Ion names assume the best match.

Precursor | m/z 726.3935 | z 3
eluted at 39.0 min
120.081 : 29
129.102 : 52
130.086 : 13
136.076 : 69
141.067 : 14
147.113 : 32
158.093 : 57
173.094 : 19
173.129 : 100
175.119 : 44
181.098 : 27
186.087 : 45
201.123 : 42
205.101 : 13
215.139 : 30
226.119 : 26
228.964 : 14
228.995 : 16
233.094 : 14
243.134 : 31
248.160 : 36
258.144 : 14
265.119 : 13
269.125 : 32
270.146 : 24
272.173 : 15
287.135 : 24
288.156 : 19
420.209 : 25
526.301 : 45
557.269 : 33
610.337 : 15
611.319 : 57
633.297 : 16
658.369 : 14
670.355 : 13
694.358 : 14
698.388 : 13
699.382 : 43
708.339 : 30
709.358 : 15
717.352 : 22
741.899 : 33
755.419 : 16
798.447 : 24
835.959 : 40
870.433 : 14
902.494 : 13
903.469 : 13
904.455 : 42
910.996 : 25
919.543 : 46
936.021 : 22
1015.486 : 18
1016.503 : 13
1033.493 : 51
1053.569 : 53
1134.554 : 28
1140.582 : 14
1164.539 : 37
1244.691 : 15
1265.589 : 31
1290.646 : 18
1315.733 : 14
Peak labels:
175.119  y1
699.382  y6
1053.569  y9
741.899  y13++
798.447  y14++
910.996  y16++
243.134  b2
158.093  y1-NH3
215.139  a2
Shortlist:
1. LENPQITVTQPEKPELNAR: 0.85
Mods: none
Formula: C94H157N27O32
Calculated mass: 2176.1488 Da
Precursor mass error: +4.5 ppm
Bond coverage: 7 of 18
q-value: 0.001
Cleavage: one end was not made by the enzyme
Order not shown by the fragments: L1-E2, P4-Q5, T7-Q10, P11-K13, P14-A18

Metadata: Conditions of this sample: organism: Metallosphaera javensis; material: whole cells; treatment: none (host monoculture). The sample was digested using trypsin. Which instrument and fragmentation? Orbitrap Exploris 480 and HCD.